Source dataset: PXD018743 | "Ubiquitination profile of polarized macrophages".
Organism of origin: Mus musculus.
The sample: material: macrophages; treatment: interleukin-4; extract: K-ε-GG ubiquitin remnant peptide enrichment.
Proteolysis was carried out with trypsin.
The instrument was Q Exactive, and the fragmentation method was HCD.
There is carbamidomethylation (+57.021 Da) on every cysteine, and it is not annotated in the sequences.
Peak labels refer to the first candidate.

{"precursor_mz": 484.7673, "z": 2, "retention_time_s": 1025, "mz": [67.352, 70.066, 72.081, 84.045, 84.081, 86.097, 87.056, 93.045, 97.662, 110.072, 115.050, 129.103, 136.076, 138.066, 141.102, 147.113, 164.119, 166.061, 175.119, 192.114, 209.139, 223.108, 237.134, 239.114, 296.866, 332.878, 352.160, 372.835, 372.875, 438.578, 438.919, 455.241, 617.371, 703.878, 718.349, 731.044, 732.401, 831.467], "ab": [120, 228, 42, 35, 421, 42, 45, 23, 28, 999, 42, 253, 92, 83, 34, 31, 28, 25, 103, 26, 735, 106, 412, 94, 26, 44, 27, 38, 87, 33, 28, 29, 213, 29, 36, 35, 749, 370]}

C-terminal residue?
Arginine, i.e. R.

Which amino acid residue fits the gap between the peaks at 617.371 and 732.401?
The peaks are 115.030 apart, matching aspartate (D) with residue mass 115.027.

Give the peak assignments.
110.072 -> imm H; 732.401 -> y5; 209.139 -> a2; 237.134 -> b2; 831.467 -> y6; 617.371 -> y4; 175.119 -> y1; 72.081 -> imm V; 86.097 -> imm L/I; 352.160 -> b3

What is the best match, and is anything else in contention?
HVDSK[GG]LR (very high)

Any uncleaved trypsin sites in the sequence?
Zero.